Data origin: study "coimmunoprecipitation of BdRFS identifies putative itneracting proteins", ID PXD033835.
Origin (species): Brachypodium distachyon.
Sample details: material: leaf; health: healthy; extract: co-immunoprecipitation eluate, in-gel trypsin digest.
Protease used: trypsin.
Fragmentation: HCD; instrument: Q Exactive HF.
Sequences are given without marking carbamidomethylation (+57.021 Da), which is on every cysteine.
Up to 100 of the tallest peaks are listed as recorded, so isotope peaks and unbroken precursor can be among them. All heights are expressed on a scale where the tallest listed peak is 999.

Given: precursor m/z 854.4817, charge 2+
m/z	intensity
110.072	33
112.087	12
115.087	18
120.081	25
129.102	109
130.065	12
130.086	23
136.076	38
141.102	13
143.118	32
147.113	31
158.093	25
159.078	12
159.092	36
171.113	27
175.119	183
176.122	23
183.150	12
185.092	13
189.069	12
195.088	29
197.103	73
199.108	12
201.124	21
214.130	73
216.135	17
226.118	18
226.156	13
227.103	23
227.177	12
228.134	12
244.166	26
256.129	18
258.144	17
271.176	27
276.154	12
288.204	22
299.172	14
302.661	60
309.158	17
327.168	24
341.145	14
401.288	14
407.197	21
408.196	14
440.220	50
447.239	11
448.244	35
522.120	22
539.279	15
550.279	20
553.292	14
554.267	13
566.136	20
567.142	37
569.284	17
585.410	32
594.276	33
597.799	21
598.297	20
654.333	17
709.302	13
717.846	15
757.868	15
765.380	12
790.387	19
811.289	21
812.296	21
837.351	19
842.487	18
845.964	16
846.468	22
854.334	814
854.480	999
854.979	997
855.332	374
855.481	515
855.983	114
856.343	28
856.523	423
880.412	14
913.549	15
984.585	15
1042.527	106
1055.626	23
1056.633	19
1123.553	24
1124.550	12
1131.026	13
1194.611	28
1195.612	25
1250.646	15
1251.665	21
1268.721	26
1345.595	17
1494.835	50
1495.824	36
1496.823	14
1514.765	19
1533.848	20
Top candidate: GRPENVAAAQEALLLR, probability 0.99
Formula: C73H126N24O23
Theoretical neutral mass: 1706.9428 Da
Mass error: +3.6 ppm
Share of listed intensity explained: 53%
Backbone bonds with an ion: 11 of 15
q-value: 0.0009
From protein: Fructose-bisphosphate aldolase (LOC100836194, I1IN47)
Species: Brachypodium distachyon
Precursor neutral mass: 1706.949 Da
Peaks accounted for:
  112.087 R-NH3 immonium
  158.093 y1-NH3
  175.119 y1
  176.122 y1 isotope
  197.103 b2-NH3
  214.130 b2
  271.176 y2-NH3
  288.204 y2
  341.145 internal PEN
  401.288 y3
  440.220 b4
  554.267 b5
  585.410 y5
  597.799 b12²⁺
  598.297 b12²⁺ isotope
  654.333 b13²⁺
  845.964 precursor-NH3²⁺
  846.468 precursor-NH3²⁺ isotope
  854.480 precursor²⁺
  854.979 precursor²⁺ isotope
  855.481 precursor²⁺ 2nd isotope
  855.983 precursor²⁺ 3rd isotope
  913.549 y8
  984.585 y9
  1055.626 y10
  1056.633 y10 isotope
  1123.553 b11
  1124.550 b11 isotope
  1268.721 y12
  1494.835 y14
  1533.848 b15